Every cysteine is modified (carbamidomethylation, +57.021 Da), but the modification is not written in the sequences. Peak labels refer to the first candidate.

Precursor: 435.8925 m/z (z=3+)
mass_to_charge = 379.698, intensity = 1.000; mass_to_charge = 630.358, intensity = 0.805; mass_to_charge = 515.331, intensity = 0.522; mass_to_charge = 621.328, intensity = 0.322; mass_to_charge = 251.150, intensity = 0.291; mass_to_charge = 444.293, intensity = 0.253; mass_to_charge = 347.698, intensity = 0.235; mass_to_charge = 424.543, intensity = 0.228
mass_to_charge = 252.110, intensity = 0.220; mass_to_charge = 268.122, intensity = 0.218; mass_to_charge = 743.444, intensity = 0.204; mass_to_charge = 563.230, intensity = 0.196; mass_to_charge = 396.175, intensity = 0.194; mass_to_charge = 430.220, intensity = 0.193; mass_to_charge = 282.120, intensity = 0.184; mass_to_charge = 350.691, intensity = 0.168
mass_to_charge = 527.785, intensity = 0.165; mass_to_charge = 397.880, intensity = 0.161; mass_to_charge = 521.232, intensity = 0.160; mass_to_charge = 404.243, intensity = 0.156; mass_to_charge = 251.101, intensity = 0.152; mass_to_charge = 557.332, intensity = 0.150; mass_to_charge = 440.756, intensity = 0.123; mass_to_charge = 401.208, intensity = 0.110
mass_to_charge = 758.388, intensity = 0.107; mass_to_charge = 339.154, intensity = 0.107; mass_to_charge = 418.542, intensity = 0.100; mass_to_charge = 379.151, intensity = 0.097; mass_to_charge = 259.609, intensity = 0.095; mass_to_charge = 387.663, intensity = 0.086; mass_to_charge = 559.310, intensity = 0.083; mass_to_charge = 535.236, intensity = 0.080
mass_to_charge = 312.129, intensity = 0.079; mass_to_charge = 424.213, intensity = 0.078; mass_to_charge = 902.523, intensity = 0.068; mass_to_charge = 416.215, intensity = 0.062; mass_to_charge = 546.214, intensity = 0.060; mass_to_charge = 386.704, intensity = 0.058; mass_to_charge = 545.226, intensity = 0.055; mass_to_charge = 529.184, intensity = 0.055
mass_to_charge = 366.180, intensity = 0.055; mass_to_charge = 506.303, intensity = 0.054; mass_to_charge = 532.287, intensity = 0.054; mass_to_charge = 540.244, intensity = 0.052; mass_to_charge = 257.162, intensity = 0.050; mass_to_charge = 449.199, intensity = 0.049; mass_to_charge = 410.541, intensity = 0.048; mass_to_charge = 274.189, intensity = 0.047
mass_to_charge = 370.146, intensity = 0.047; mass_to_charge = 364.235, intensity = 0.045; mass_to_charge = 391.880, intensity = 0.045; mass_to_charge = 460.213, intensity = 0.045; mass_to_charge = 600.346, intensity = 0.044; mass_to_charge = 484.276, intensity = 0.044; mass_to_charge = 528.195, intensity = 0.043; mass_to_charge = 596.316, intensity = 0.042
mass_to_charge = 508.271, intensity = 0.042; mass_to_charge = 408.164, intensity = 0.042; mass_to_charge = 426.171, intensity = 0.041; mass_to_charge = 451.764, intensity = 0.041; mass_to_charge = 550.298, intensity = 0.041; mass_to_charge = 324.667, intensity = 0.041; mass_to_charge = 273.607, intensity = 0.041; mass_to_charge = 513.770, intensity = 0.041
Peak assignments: 251.150 int HL; 252.110 b2; 257.162 y2-NH3; 273.607 b5-NH3^2+; 274.189 y2; 282.120 b5^2+; 312.129 int HSS; 366.180 int HLD; 387.663 b7-NH3^2+; 396.175 b7^2+; 397.880 y11^3+; 408.164 b4-H2O; 426.171 b4; 430.220 precursor-NH3^3+; 440.756 y8^2+; 444.293 y4; 460.213 b9^2+; 484.276 y9^2+; 515.331 y5; 527.785 y10^2+; 535.236 a5; 545.226 b5-H2O; 546.214 b5-NH3; 563.230 b5; 596.316 y11^2+; 630.358 y6; 743.444 y7
Proposed peptide: NHSSHLDAGLVR (near certain, 99%)
Modifications: none
Mass error: -2.2 ppm
Matched intensity: 49%
Backbone bonds with an ion: 10 of 11
Source protein: Long-chain-fatty-acid CoA ligase (MXAN_1528, Q1DC43)
Observed mass: 1304.656 Da
Termini: one end was not made by the enzyme

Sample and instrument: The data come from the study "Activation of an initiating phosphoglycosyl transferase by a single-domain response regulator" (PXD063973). Sample source (organism): Myxococcus xanthus DK 1622. Recorded for this sample: strain: DK1622 background; material: cells. The proteins underwent trypsin digestion. Instrument: Orbitrap Exploris 480 (fragmentation by HCD).